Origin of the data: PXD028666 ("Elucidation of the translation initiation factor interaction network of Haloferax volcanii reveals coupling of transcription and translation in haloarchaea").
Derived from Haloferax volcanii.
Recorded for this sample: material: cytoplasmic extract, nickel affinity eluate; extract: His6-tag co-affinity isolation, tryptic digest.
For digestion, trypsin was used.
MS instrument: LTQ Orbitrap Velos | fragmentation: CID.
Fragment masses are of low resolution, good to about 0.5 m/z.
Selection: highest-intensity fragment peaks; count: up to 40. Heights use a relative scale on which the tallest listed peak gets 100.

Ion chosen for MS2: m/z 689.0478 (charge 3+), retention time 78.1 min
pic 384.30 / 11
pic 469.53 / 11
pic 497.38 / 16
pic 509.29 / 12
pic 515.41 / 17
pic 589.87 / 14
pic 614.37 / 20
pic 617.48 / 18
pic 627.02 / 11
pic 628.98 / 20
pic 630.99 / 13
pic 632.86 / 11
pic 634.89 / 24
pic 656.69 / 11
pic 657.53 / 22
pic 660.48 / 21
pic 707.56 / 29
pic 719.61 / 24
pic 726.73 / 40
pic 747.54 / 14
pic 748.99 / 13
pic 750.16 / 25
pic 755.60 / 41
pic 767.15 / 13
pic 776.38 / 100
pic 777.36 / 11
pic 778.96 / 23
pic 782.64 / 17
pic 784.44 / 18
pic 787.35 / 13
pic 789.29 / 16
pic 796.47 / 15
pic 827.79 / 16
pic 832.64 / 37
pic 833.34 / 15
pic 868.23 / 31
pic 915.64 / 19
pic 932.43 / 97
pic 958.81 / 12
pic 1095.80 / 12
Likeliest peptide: SGDAAIVTVRPQKPLSIEPS 90%
PTMs: none | Calculated monoisotopic mass: 2064.1215 Da | Mass error: +0.0 ppm | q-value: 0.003 | Precursor neutral mass: 2064.122 Da | Residues whose order the peaks leave open: S1-A4, T8-R10, P11-E18, P19-S20
Assignments:
y(10) 1095.80
y(13)^2+ 726.73
y(14)^2+ 776.38
y(15)^2+ 832.64
y(16)^2+ 868.23
b(6) 515.41
b(7) 614.37
b(18)^2+ 932.43
b(9)-H2O 796.47